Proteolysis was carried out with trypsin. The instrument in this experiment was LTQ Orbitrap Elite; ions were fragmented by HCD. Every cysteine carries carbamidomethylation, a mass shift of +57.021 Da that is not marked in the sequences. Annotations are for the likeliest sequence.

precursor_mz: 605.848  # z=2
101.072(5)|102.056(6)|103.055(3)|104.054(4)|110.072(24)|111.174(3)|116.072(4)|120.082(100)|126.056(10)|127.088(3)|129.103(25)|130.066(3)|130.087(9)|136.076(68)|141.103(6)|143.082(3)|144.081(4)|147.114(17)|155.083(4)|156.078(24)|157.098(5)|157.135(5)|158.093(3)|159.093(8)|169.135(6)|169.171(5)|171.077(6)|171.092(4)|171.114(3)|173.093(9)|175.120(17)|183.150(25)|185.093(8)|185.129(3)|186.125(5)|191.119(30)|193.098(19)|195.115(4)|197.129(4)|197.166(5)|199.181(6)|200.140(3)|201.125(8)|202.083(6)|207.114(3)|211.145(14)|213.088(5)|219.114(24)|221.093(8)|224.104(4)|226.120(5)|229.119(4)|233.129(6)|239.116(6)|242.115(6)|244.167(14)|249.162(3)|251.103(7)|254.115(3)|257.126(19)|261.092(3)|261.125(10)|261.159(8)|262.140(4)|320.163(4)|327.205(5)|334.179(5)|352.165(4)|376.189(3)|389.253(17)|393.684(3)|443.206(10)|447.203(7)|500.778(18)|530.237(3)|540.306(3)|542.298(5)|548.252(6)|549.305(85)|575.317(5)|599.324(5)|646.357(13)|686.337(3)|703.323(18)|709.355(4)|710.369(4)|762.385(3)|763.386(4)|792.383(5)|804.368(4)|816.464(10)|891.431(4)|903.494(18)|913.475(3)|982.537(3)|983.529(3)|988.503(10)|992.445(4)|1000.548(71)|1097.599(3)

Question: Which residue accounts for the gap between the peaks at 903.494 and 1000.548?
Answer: Here the gap is 97.054, a match for proline (P) with its residue mass of 97.053.

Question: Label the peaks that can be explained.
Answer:
y1-NH3	158.093
y1	175.120
a2	183.150
b2	211.145
internal PSG-H2O	224.104
internal PSG	242.115
y3	389.253
y10^2	500.778
y11^2	549.305
y5	575.317
y6	646.357
y8	816.464
y9	903.494
y10-H2O	982.537
y10-NH3	983.529
y10	1000.548
y11	1097.599

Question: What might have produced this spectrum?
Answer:
1. IPPSGIAADLTR (99%)

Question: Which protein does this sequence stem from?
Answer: Myosin 2 (MYO2, Q5AKW2), residues 1168 to 1179.

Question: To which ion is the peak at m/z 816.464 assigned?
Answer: The signal at m/z 816.464 corresponds to y8, namely the last 8 residues (GIAADLTR), charge 1+.

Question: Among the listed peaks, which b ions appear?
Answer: b2.

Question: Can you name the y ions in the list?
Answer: y1, y3, y5, y6, y8, y9, y10 and y11.